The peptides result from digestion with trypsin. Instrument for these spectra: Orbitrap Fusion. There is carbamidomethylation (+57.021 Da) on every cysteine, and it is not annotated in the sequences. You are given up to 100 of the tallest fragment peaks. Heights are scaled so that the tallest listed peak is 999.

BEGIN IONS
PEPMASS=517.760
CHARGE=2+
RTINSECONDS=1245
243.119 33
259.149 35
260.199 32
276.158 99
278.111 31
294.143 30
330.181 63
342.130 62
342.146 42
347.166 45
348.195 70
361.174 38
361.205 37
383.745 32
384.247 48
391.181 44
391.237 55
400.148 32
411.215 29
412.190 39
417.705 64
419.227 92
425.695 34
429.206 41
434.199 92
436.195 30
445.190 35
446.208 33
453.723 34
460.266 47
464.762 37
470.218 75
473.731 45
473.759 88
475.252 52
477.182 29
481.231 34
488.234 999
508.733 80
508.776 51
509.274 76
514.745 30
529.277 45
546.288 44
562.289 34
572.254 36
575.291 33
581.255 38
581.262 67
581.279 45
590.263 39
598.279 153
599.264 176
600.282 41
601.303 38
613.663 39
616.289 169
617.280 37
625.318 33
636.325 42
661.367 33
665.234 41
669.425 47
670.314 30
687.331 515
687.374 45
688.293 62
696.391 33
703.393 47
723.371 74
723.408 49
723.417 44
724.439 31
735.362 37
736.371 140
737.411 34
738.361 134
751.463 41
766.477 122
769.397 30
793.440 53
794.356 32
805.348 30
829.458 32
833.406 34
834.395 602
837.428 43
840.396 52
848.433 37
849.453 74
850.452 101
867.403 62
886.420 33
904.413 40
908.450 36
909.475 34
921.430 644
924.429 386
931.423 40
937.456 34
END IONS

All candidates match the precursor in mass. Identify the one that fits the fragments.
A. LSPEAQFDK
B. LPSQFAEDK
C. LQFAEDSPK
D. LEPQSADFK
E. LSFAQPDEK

LSFAQPDEK, candidate E. b and y ions matched to peaks: 3 for A, 2 for B, 1 for C, 1 for D and 10 for E.

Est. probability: 99%
Fragment annotation: 276.16: y2, 330.18: b3-H2O, 342.13: PDE internal, 348.20: b3, 391.18: y3, 417.71: y7(2+), 419.23: b4, 434.20: SFAQ internal, 470.22: y4-H2O, 488.23: y4, 529.28: b5-H2O, 598.28: y5-H2O, 599.26: y5-NH3, 616.29: y5, 670.31: y6-NH3, 687.33: y6, 834.40: y7, 904.41: y8-NH3, 921.43: y8